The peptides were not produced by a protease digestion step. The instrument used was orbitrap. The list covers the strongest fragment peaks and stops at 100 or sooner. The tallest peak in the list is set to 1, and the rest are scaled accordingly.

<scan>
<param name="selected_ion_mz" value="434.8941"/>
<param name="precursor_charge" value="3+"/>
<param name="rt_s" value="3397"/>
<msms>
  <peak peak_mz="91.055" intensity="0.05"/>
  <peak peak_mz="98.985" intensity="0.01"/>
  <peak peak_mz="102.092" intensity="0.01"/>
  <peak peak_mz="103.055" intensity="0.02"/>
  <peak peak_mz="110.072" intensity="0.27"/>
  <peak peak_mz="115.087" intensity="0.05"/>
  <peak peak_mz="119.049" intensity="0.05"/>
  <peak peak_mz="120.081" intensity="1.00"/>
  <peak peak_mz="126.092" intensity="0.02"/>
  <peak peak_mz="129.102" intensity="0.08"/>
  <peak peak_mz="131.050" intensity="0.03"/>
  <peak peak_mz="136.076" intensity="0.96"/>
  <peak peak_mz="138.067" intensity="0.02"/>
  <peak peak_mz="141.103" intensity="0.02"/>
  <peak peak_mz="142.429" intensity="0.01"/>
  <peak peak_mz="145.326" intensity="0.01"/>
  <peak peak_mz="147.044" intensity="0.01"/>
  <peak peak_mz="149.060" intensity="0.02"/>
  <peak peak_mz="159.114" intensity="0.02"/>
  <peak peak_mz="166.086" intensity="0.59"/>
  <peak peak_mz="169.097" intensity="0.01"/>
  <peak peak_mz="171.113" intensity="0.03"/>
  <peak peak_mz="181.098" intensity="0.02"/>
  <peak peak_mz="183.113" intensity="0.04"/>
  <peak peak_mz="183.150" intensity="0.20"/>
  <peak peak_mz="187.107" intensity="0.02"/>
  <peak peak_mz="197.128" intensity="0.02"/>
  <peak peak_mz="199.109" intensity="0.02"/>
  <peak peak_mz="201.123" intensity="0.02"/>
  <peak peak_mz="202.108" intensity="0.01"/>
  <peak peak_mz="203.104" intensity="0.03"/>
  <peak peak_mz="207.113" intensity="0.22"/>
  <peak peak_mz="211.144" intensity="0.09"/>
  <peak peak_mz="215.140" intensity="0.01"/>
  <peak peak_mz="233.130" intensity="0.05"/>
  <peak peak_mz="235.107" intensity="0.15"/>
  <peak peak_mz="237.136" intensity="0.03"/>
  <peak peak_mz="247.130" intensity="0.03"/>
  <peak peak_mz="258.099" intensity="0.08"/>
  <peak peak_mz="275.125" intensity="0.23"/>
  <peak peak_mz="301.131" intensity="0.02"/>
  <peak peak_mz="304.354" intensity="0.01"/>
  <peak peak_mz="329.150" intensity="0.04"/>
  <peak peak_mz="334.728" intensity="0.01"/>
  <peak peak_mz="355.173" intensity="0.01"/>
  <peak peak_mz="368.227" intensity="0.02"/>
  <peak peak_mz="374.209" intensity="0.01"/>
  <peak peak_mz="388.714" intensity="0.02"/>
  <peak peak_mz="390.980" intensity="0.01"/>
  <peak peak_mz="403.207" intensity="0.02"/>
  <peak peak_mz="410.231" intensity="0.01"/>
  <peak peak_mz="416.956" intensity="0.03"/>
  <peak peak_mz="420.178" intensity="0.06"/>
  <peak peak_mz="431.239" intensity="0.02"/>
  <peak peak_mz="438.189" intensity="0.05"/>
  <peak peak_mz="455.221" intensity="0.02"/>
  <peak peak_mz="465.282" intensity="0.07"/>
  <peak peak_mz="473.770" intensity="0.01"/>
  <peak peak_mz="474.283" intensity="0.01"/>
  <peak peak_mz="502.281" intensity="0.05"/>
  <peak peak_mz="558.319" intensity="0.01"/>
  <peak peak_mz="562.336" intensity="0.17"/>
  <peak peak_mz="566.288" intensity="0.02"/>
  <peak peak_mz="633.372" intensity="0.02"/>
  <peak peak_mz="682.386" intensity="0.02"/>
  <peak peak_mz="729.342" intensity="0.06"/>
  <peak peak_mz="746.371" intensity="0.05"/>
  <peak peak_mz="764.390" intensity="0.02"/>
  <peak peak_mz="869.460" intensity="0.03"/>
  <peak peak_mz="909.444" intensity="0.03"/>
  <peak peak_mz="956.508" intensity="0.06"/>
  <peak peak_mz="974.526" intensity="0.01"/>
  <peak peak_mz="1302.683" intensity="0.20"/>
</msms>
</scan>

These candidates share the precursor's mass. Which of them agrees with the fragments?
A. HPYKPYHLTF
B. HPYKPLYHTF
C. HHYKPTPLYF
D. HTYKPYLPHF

Option: C; peptide: HHYKPTPLYF.

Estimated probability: 99%
Peak annotations:
110.072  immonium H
120.081  immonium F
136.076  immonium Y
138.067  b2²⁺
166.086  y1
171.113  internal PT-CO
181.098  internal PT-H2O
183.150  internal PL-CO
199.109  internal PT
211.144  internal PL
247.130  a2
275.125  b2
301.131  internal HY
329.150  y2
374.209  internal PLY
420.178  b3-H2O
438.189  b3
566.288  b4
746.371  b6-H2O
764.390  b6
956.508  b8-H2O
974.526  b8
Probable second peptide in the scan: YAAPPHVI (2+, m/z 434.24): b2 235.107, y3 368.227, y4 465.282, y5 562.336, y6 633.372